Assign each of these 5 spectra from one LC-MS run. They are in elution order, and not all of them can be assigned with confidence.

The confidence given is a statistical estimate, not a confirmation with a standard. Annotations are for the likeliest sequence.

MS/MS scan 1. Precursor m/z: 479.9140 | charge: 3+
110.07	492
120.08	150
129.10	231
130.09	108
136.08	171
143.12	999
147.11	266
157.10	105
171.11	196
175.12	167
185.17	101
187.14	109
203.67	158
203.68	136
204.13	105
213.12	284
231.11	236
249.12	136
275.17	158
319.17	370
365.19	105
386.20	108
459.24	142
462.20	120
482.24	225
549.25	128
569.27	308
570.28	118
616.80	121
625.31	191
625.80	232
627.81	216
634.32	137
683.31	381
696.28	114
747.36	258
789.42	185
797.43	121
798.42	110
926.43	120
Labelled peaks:
- y1 +K, 147.11
- y2 +G, 204.13
- y3 +A, 275.17
- y8, 798.42
- y11^2 +GFH, 570.28
- y12^2 +Q, 634.32
- b2 +AV, 171.11
- y1-18, 129.10
- y1-17, 130.09
- y4-18, 386.20
- y9-18^2, 459.24
- y12-18^2, 625.31
- y12-17^2, 625.80
- a2, 143.12
- int GV, 157.10
- imm. H, 110.07
- imm. F, 120.08
Sequence: AVQGFHTGVHQ(+0.98)AGK
Posterior probability: 70%
Alternatives: AVQ(+0.98)GFHTGVHQAGK (20%)
Same sequence; the site is what is uncertain.
Taxon: Homo sapiens; Measured neutral mass: 1436.720 Da

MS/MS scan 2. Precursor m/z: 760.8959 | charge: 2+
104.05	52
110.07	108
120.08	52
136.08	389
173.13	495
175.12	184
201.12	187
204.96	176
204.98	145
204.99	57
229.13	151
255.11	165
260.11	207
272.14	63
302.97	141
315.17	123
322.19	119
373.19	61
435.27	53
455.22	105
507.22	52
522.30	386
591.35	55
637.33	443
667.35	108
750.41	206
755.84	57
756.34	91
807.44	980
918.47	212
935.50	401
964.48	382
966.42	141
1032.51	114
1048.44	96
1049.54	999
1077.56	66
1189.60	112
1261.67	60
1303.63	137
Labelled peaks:
- y1 +R, 175.12
- y2 +F, 322.19
- y3 +L, 435.27
- y4 +S, 522.30
- y5 +D, 637.33
- y6 +L, 750.41
- y7 +G, 807.44
- y8 +Q, 935.50
- y9 +N, 1049.54
- b2 +SL, 201.12
- b3 +N, 315.17
- y8-17, 918.47
- y9-17, 1032.51
- y10-17, 1189.60
- y11-17, 1303.63
- b4-17, 455.22
- a2, 173.13
- int NR(+0.98), 272.14
- imm. F, 120.08
Sequence: SLNR(+0.98)NQGLDSLFR
Posterior probability: 99%
Alternatives: none
Elemental formula: C64H105N21O22; Calculated monoisotopic mass: 1519.7743 Da; Taxon: Homo sapiens; Measured neutral mass: 1519.777 Da

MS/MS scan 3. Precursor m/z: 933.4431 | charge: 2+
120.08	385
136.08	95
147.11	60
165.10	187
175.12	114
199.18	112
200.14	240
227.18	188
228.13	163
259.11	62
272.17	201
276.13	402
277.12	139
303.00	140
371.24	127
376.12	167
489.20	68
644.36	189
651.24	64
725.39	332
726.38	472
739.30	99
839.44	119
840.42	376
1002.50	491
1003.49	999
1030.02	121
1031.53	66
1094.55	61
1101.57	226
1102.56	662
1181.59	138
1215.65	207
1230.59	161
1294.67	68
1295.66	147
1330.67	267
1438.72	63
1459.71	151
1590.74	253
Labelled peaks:
- y1 +R, 175.12
- y2 +P, 272.17
- y3 +V, 371.24
- y6 +PEQ(+0.98), 726.38
- y7 +N, 840.42
- y8 +Y, 1003.49
- y9 +V, 1102.56
- y10 +L, 1215.65
- y11 +D, 1330.67
- y12 +E, 1459.71
- y13 +M, 1590.74
- b2 +FQ, 276.13
- b5 +MED, 651.24
- b2-17, 259.11
- int MED, 376.12
- int MEDL, 489.20
- imm. F, 120.08
- imm. Y, 136.08
Sequence: FQMEDLVYNPEQ(+0.98)VPR
Posterior probability: 80%
Alternatives: FQMEDLVYN(+0.98)PEQVPR (20%)
Same sequence; the site is what is uncertain.
Taxon: Homo sapiens; Measured neutral mass: 1864.872 Da

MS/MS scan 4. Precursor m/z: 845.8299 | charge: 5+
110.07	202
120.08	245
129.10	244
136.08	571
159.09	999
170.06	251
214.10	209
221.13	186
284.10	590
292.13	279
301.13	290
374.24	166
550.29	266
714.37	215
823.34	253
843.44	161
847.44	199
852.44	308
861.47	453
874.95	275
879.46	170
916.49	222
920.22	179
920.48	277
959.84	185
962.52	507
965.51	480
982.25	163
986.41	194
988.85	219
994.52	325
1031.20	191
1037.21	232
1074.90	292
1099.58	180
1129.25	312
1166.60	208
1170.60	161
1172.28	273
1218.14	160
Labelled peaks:
- y3 +NIK, 374.24
- y8, 861.47
- y9 +T, 962.52
- y10 +H, 1099.58
- y10^2, 550.29
- y11 +A, 1170.60
- y13^2 +WA, 714.37
- y15^2 +YL, 852.44
- y16^2 +K, 916.49
- y21^2, 1218.14
- y25^3, 965.51
- y26^3 +S, 994.52
- y27^3 +Q, 1037.21
- y28^3 +L, 1074.90
- y29^3 +Y, 1129.25
- b2 +WN, 301.13
- y1-18, 129.10
- b2-17, 284.10
- b6-17, 823.34
- b7-17, 986.41
- int YQ, 292.13
- imm. H, 110.07
- imm. F, 120.08
- imm. Y, 136.08
- imm. W, 159.09
Sequence: WNTFYQYLQSPFSKFDDLLKYLWAAHTSTLADNIK
Posterior probability: 90%
Alternatives: none
Elemental formula: C201H286N46O55; Calculated monoisotopic mass: 4224.0997 Da; Taxon: Homo sapiens; Measured neutral mass: 4224.113 Da

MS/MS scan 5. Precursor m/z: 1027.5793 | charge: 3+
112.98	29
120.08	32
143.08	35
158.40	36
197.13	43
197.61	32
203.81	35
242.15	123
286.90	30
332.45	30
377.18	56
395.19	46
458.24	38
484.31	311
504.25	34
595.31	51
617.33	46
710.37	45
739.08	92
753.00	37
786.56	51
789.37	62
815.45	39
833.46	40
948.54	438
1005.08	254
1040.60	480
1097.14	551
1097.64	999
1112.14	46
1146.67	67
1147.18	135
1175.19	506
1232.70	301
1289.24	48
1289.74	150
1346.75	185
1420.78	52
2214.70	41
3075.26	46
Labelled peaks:
- y18^2, 948.54
- y19^2 +L, 1005.08
- y20^2 +A, 1040.60
- y21^2 +L, 1097.14
- y22^2 +V, 1146.67
- y23^2 +G, 1175.19
- y24^2 +D, 1232.70
- y25^2 +L, 1289.24
- y26^2 +D, 1346.75
- b2 +AA, 143.08
- b3 +V, 242.15
- b5 +FD, 504.25
- b6 +L, 617.33
- b8 +DG, 789.37
- imm. F, 120.08
- y21^2 M+1, 1097.64
- y22^2 M+1, 1147.18
Sequence: AAVFDLDGVLALPAVFGVLGRTEEALALPR
Posterior probability: 90%
Alternatives: none
Elemental formula: C142H230N36O40; Calculated monoisotopic mass: 3079.7070 Da; Taxon: Homo sapiens; Measured neutral mass: 3079.716 Da

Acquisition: Sample from Homo sapiens. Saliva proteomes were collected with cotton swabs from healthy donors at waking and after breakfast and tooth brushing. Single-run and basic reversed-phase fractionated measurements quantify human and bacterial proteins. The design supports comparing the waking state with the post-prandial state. Recorded for this sample: material: saliva; clinical group: healthy. Protease: trypsin. Ions fragmented via HCD.